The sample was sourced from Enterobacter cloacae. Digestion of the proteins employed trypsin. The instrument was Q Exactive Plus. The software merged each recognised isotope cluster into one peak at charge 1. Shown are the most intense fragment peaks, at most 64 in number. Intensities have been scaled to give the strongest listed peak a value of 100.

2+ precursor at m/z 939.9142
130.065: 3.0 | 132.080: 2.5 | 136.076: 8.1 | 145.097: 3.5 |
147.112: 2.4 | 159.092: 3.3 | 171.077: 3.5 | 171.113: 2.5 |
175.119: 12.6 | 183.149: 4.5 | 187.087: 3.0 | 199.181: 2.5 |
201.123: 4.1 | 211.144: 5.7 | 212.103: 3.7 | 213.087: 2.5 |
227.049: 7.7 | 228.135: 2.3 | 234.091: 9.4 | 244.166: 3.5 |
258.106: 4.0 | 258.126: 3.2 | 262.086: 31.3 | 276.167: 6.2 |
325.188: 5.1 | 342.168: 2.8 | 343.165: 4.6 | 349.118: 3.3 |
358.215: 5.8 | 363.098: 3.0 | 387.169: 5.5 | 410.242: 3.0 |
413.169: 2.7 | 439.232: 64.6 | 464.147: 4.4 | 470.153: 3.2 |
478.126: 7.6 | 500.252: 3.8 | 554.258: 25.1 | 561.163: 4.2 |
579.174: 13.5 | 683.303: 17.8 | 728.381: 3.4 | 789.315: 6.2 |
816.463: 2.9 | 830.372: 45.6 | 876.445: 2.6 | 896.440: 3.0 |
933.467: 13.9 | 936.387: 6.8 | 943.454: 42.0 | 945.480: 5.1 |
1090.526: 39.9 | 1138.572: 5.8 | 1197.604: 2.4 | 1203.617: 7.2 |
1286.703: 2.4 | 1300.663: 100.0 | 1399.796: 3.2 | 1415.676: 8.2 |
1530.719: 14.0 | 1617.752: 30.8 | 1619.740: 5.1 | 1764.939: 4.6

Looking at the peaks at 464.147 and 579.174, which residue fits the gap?
The observed gap, 115.027, agrees with the residue mass of aspartate (D), 115.027.

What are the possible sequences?
TC(+57.02)SDDPLFLFEN(+0.98)YTR
Match confidence: 0.99

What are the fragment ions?
Imm-Y at 136.08; y1 at 175.12; PL-CO internal at 183.15; PL internal at 211.14; DP internal at 213.09; a2 at 234.09; b2 at 262.09; y2 at 276.17; b3 at 349.12; PLF internal at 358.22; C(+57.02)SD internal at 363.10; y3 at 439.23; b4 at 464.15; C(+57.02)SDD internal at 478.13; y4 at 554.26; b5-H2O at 561.16; b5 at 579.17; y5 at 683.30; b7 at 789.32; y6 at 830.37; b8 at 936.39; y7 at 943.45; y8 at 1090.53; y9 at 1203.62; y10 at 1300.66; y12 at 1530.72; y13 at 1617.75

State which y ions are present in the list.
y1, y2, y3, y4, y5, y6, y7, y8, y9, y10, y12 and y13.

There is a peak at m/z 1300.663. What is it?
The ion observed at m/z 1300.663 is y10. It represents the last 10 residues (PLFLFENYTR), charge 1+.

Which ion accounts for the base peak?
m/z 1300.663 is assigned as y10, that is, the last 10 residues (PLFLFENYTR), charge 1+.